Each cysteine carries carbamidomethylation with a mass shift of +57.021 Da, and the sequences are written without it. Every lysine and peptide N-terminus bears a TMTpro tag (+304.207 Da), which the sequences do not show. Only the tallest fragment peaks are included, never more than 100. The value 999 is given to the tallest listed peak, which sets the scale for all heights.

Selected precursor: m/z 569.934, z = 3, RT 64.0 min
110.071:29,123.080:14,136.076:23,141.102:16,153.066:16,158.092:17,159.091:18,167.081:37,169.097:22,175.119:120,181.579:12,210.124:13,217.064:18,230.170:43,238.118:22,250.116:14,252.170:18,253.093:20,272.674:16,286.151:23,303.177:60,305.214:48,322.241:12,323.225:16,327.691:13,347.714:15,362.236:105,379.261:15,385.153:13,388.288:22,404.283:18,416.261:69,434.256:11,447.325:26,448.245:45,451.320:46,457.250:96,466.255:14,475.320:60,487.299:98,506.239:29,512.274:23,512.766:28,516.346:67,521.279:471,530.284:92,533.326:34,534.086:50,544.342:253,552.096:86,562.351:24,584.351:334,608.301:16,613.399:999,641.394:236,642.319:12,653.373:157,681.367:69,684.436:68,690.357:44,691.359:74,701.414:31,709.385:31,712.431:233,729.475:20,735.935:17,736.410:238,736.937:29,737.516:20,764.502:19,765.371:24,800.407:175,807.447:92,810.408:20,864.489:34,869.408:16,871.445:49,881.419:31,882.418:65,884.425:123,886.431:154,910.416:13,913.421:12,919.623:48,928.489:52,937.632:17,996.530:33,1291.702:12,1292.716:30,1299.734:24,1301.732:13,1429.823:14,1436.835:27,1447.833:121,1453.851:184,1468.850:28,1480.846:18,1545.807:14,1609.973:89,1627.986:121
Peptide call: GLS(ph)PAM(ox)S(ph)PALQR (confidence 0.99)
Molecular formula: C60[13C]7H117N17[15N]2O26P2S; Bonds covered: 9 of 11; Organism: Mus musculus; Measured neutral mass: 1706.780 Da
Fragment matches:
158.092 → y1-NH3
175.119 → y1
286.151 → y2-NH3
303.177 → y2
305.214 → cleaved tag
362.236 → b1
416.261 → y3
447.325 → a2
475.320 → b2
487.299 → y4
544.342 → b3-H3PO4
584.351 → y5
641.394 → b4-H3PO4
642.319 → b3
653.373 → y6-H3PO4
712.431 → b5-H3PO4
800.407 → y7-H3PO4
810.408 → b5
871.445 → y8-H3PO4

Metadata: The sample under study is from Mus musculus. Sample details: material: chondrocytes; extract: phosphopeptide enriched (Fe-NTA); fraction: 10. The digestion used trypsin. The peptides were measured on Orbitrap Fusion Lumos.